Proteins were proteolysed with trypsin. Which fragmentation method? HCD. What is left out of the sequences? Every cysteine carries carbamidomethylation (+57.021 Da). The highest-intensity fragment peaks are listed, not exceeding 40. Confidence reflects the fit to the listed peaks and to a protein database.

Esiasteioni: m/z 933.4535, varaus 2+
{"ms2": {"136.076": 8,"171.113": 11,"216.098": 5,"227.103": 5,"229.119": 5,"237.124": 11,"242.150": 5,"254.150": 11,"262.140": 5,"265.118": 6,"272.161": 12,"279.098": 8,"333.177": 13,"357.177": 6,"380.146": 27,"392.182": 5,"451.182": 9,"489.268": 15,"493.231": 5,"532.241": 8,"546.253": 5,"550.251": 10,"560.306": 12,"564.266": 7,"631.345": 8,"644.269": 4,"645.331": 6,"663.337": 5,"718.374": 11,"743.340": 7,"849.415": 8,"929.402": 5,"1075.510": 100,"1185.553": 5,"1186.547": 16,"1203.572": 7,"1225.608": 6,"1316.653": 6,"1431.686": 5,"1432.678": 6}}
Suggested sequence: VATYDLQPEMSAAGVADK
Est. probability: 99%
Modified residues: none
Precursor error: +2.6 ppm
Intensity explained: 90%
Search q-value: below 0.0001
Measured neutral mass: 1864.892 Da
Fragment assignments: 136.076 = immonium Y, 171.113 = b_2, 227.103 = internal PE, 229.119 = internal DL, 237.124 = internal TY-CO, 242.150 = internal LQ, 254.150 = b_3-H2O, 262.140 = y_2, 265.118 = internal TY, 272.161 = b_3, 279.098 = internal YD, 333.177 = y_3, 357.177 = internal DLQ, 380.146 = internal TYD, 392.182 = internal YDL, 451.182 = internal ATYD, 489.268 = y_5, 493.231 = internal TYDL, 532.241 = b_5-H2O, 550.251 = b_5, 560.306 = y_6, 631.345 = y_7, 645.331 = b_6-H2O, 663.337 = b_6, 718.374 = y_8, 849.415 = y_9, 1075.510 = y_11, 1185.553 = y_12-H2O, 1186.547 = y_12-NH3, 1203.572 = y_12, 1316.653 = y_13, 1431.686 = y_14, 1432.678 = y_14 isotope